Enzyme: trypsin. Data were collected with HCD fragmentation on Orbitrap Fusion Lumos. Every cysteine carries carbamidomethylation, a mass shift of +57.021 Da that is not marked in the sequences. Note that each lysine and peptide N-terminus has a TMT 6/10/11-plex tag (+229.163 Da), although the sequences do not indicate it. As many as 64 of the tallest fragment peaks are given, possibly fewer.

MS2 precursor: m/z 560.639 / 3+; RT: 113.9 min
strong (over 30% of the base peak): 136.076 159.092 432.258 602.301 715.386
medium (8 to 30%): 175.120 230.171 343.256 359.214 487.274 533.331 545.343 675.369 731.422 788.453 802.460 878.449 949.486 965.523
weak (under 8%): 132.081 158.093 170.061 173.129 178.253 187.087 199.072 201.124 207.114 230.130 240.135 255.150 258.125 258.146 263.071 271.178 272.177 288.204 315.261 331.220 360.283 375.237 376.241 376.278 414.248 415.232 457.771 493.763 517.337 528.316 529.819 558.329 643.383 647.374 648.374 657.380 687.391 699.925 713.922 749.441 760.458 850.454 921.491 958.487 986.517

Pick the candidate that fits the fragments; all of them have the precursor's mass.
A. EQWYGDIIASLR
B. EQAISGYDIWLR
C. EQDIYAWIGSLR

C (EQDIYAWIGSLR). Series b and y, matched ions: 5 for A, 4 for B and 14 for C.

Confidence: 0.99
Fragment matches: b3 = 602.301; immonium Y = 136.076; immonium W = 159.092; y4 = 432.258; b4 = 715.386; y5 = 545.343; b5 = 878.449; y6 = 731.422; b6 = 949.486; y7 = 802.460; y1 = 175.120; whole tag = 230.171; b1 = 359.214; b2 = 487.274; y8 = 965.523; internal-AW = 258.125; y4-NH3 = 415.232; y2-NH3 = 271.178; a5 = 850.454; a4 = 687.391; y1-NH3 = 158.093; internal-IGS-H2O = 240.135; a1 = 331.220; internal-AW-CO = 230.130; y3 = 375.237; internal-SL = 201.124; internal-SL-CO = 173.129; y5-NH3 = 528.316; a6 = 921.491; internal-IGS = 258.146; y4-H2O = 414.248; y2 = 288.204